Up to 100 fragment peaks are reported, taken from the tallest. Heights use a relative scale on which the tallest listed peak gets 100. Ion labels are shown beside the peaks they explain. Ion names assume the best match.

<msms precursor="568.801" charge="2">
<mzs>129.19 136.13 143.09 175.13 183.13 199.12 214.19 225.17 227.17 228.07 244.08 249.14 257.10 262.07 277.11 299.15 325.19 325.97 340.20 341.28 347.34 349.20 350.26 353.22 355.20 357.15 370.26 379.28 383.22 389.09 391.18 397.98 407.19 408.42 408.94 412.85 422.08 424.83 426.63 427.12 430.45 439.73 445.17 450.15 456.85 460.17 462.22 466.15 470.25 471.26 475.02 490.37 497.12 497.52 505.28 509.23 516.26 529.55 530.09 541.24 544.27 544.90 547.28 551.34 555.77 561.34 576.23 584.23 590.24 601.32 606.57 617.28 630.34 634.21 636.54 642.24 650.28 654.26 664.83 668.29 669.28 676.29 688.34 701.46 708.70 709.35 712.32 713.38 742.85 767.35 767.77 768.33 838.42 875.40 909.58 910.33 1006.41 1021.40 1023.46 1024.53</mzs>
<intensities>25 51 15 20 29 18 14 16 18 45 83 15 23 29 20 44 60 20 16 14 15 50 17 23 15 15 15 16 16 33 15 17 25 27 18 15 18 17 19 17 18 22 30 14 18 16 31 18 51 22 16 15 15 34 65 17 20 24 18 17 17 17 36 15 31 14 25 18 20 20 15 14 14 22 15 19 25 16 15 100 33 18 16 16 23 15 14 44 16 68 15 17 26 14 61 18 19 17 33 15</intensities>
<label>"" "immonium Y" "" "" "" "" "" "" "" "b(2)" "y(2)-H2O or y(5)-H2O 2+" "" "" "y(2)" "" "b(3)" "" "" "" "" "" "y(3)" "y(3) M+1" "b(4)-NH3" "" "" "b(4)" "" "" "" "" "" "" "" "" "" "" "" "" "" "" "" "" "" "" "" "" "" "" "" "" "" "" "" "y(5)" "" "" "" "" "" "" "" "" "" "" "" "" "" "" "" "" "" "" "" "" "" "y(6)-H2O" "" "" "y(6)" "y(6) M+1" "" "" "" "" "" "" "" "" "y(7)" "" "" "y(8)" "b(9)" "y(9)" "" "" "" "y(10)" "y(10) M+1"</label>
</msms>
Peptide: INAAVYGVSDK
ID confidence: 0.99
Calculated monoisotopic mass: 1135.5873 Da; Bonds covered: 8 of 10; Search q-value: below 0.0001; Protein: ABC transporter related (Tery_3407, Q10Z16); Residues: 121-131; Species: Trichodesmium erythraeum; Stretches of unproven order: G7-V8, D10-K11

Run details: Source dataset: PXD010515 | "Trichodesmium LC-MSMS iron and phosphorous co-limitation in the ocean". The sample derives from Trichodesmium erythraeum IMS101. Recorded for this sample: strain: IMS101. Protease for the digest: trypsin. Spectra were acquired on Orbitrap Fusion. Fragments were measured at unit resolution, so match them within 0.5 m/z.